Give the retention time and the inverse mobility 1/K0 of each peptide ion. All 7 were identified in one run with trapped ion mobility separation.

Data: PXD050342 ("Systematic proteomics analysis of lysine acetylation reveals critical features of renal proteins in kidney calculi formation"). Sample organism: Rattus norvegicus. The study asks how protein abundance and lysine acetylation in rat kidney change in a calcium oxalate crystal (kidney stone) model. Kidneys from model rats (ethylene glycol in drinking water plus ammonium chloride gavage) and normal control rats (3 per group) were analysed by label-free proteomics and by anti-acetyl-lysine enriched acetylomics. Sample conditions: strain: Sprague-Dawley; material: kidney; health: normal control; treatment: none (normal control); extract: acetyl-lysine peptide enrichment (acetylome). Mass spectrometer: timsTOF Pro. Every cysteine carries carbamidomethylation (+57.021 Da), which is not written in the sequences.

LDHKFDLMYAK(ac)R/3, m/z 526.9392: 28.6 min, 1/K0 0.851
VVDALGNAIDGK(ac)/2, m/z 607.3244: 37.8 min, 1/K0 0.931
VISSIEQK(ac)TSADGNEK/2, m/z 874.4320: 19.8 min, 1/K0 1.106
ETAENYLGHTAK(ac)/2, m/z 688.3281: 20.9 min, 1/K0 0.981
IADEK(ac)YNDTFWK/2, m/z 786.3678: 36.9 min, 1/K0 1.036
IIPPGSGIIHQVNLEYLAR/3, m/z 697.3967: 48.0 min, 1/K0 0.909
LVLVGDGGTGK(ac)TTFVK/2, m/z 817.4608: 40.0 min, 1/K0 1.104